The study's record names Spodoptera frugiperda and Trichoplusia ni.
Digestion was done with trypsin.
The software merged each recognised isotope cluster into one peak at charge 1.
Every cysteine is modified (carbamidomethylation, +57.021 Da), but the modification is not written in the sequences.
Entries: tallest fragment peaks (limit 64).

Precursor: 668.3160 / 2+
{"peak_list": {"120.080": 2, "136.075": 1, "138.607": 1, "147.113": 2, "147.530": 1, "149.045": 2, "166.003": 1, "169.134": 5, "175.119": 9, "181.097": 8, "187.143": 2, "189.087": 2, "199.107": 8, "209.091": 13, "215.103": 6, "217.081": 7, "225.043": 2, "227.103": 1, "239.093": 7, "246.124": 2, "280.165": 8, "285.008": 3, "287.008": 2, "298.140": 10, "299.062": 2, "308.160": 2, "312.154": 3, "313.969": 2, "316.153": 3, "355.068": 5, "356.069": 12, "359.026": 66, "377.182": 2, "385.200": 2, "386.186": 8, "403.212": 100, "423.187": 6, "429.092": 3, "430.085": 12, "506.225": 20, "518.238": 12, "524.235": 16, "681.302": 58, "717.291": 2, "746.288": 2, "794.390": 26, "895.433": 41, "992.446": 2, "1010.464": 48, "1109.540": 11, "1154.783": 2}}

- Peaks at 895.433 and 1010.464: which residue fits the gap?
  A difference of 115.031 is observed; it matches aspartate (D), residue mass 115.027.

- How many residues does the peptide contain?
  11 residues.

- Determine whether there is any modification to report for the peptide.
  Negative.

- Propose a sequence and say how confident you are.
  1. EPVDTIYDPMR	99%

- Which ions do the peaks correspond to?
  136.075	immonium Y
175.119	y1
189.087	int. DT-28
199.107	a2
209.091	b2-18
215.103	int. VD
217.081	int. DT
227.103	b2
298.140	int. VDT-18
308.160	b3-18
312.154	int. PVD
316.153	int. VDT
385.200	y3-18
386.186	y3-17
403.212	y3
423.187	b4-18
518.238	y4
524.235	b5-18
681.302	y5
794.390	y6
895.433	y7
992.446	y8-18
1010.464	y8
1109.540	y9